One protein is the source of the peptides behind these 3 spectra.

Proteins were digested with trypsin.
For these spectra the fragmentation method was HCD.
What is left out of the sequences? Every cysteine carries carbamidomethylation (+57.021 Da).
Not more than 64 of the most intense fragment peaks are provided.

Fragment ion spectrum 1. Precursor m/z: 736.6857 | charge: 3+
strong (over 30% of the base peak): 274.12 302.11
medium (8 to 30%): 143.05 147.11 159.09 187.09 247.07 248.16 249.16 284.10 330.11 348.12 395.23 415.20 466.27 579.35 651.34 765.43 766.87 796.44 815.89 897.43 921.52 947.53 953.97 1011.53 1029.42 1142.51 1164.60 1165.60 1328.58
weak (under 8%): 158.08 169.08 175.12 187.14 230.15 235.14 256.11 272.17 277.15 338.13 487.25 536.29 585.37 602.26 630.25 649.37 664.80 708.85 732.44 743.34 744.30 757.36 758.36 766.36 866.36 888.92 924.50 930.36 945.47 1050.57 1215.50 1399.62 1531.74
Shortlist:
  DWIYVDDHNEGVWLAFTK [99%]
Explained peaks:
y1 147.11
Imm-W 159.09
y2-H2O 230.15
y2 248.16
int IY-CO 249.16
a2 274.12
int IY 277.15
b2-H2O 284.10
b2 302.11
y3 395.23
b3 415.20
y4 466.27
y5 579.35
y11++ 651.34
y12++ 708.85
y13-H2O++ 757.36
y6 765.43
y13++ 766.36
y13++ isotope 766.87
y14++ 815.89
y15++ 897.43
y8 921.52
y16++ 953.97
y9 1050.57
y10 1164.60
y10 isotope 1165.60
Likely interfering peptide: MDTISQFLTM(+15.99)IR (2+), giving y1 175.12, b2 247.07, b3 348.12, y4 536.29, y5 649.37, y7 924.50, y8 1011.53

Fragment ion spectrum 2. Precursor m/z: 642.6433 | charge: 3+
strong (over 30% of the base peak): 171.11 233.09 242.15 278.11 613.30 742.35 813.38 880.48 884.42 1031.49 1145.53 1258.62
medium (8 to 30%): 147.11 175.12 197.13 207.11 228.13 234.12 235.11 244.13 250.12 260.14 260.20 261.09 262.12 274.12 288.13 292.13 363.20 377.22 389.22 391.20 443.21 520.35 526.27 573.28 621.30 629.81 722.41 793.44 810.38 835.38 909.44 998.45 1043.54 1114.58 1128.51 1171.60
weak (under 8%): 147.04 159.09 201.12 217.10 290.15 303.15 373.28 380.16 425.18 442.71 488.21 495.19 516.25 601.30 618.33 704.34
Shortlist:
  YNFSGVLNFAAESHVDR [99%]
Explained peaks:
y1 175.12
int FS-CO 207.11
int FS-H2O 217.10
int LN 228.13
int NF-CO 234.12
int FS 235.11
int SGV 244.13
a2 250.12
b2-NH3 261.09
int NF 262.12
int FSG-H2O 274.12
b2 278.11
y2 290.15
int FSG 292.13
y3 389.22
int FSGV 391.20
b3 425.18
y8++ 442.71
b4-NH3 495.19
y9++ 516.25
y4 526.27
y5 613.30
y11-NH3++ 621.30
y11++ 629.81
y6 742.35
b15-NH3++ 810.38
y7 813.38
y8 884.42
y9 1031.49
y10-NH3 1128.51
y10 1145.53
y11 1258.62
Likely interfering peptide: LGAYSASDFLLK (2+), giving y1 147.11, b2 171.11, b3 242.15, y2 260.20, y3 373.28, y4 520.35, y7 793.44, y8 880.48, y9 1043.54, y10 1114.58, y11 1171.60

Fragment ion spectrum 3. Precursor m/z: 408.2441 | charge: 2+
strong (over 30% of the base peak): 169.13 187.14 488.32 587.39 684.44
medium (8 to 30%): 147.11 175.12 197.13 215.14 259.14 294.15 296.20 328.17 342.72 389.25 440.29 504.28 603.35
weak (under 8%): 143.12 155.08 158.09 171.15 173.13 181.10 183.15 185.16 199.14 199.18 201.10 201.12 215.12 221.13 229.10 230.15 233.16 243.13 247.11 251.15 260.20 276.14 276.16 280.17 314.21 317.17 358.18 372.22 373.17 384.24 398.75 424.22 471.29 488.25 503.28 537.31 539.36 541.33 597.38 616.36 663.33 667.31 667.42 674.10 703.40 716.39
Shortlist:
  MPVVITR [99%]
Explained peaks:
y1-NH3 158.09
int PV-CO 169.13
int VV-CO 171.15
y1 175.12
int IT-CO 187.14
int PV 197.13
int VV 199.14
a2 201.10
int IT 215.14
b2 229.10
y2-NH3 259.14
y2 276.16
int PVV 296.20
int VIT 314.21
b3 328.17
y6++ 342.72
y3-NH3 372.22
y3 389.25
y4-NH3 471.29
y4 488.32
y5 587.39
y6-NH3 667.42
y6 684.44

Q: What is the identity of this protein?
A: dTDP-glucose 4,6-dehydratase (B9G79_09740, A0A1Z3N8N3, Bdellovibrio bacteriovorus).

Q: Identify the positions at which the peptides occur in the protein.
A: YNFSGVLNFAAESHVDR (79-95), MPVVITR (181-187), DWIYVDDHNEGVWLAFTK (226-243).

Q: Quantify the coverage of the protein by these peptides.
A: They cover 13% of the protein, 42 of its 328 residues.